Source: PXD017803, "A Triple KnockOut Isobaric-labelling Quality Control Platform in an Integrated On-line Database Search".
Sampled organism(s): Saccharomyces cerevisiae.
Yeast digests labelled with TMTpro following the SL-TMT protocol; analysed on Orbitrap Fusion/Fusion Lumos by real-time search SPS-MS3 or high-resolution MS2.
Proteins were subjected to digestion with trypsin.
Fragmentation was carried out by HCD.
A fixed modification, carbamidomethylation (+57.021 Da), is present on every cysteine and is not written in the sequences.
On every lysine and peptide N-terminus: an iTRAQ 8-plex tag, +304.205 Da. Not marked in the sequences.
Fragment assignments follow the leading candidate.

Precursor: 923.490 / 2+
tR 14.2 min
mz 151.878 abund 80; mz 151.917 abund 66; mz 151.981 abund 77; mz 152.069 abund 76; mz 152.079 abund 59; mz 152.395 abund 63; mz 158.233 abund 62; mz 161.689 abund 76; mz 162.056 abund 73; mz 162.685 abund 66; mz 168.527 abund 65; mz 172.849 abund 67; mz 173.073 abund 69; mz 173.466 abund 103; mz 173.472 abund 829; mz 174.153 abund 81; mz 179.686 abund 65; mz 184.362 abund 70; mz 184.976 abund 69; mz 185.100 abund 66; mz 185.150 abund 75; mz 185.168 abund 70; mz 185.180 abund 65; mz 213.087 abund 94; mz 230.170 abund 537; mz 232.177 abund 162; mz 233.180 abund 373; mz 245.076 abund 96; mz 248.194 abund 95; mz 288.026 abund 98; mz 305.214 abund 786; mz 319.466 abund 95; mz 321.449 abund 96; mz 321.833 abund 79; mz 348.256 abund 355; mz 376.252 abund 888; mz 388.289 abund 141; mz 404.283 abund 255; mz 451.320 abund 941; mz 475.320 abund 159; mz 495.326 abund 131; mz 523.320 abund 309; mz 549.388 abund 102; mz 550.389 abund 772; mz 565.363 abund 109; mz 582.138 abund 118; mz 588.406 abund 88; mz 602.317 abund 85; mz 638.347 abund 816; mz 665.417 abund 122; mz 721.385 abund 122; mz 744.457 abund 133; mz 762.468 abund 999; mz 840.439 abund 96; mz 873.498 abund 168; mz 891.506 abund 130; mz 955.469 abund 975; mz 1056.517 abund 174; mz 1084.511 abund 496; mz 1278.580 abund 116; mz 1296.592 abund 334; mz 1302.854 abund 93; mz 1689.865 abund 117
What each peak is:
451.320: y1 +K
550.389: y2 +V
665.417: y3 +D
762.468: y4 +P
891.506: y5 +E
376.252: b1 +A
523.320: b2 +F
638.347: b3 +D
840.439: b5 +TT
955.469: b6 +D
1084.511: b7 +E
1296.592: b9 +PD
744.457: y4-H2O
873.498: y5-H2O
721.385: b4-H2O
1278.580: b9-H2O
348.256: a1
495.326: a2
1056.517: a7
213.087: internal PD
245.076: internal DE
305.214: intact tag
Best match: AFDTTDEPDVK
Confidence: firm
Molecular formula: C67[13C]14H128N18[15N]2O28
Calculated monoisotopic mass: 1844.9617 Da
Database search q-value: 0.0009
Species: Saccharomyces cerevisiae